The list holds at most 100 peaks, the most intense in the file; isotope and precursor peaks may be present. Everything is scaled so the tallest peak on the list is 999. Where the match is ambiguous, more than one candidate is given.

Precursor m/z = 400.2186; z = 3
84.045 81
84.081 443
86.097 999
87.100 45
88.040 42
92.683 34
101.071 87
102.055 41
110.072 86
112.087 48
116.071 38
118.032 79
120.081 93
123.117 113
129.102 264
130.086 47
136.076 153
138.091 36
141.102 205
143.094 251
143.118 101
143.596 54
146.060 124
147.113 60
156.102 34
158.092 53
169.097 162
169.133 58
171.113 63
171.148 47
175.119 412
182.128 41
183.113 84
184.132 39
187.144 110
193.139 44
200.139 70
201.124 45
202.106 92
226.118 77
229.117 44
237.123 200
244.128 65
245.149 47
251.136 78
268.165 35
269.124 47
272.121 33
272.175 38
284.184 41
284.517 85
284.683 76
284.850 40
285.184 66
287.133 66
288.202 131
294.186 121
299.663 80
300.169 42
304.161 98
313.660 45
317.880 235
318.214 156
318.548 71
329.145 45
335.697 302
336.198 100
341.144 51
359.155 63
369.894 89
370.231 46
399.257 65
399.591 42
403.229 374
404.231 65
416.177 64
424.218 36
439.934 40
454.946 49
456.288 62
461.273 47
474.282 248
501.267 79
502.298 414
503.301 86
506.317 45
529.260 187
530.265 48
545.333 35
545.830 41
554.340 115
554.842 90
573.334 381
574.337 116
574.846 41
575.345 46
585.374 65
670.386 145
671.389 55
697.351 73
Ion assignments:
y1	175.119
y2	304.161
y3	403.229
y4	502.298
y5	573.334
y6	670.386
y6++	335.697
b2	244.128
b3	359.155
b4	416.177
b5	529.260
b6++	313.660
b7	697.351
y1-NH3	158.092
y2-NH3	287.133
b2-H2O	226.118
b3-H2O	341.144
a1	88.040
a5	501.267
internal GIP	268.165
imm(E-H2O)	84.045
imm(K-NH3)	84.081
imm(L/I)	86.097
imm(E)	102.055
imm(R-NH3)	112.087
imm(L/I) M+1	87.100
y6++ M+1	336.198
y3 M+1	404.231
y4 M+1	503.301
b5 M+1	530.265
y5 M+1	574.337
y5 M+2	575.345
y6 M+1	671.389
Leading candidate: N[+0.9840]KDGIPAVVER
Certainty: 98%
Modifications: deamidation on N1 | Matched intensity: 48% | Cleavages seen: 9 of 10 | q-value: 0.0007 | Order taken from the database: N1-K2

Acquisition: Experimental condition: method: data-dependent acquisition. The peptides result from digestion with trypsin. Peptides were fragmented with HCD.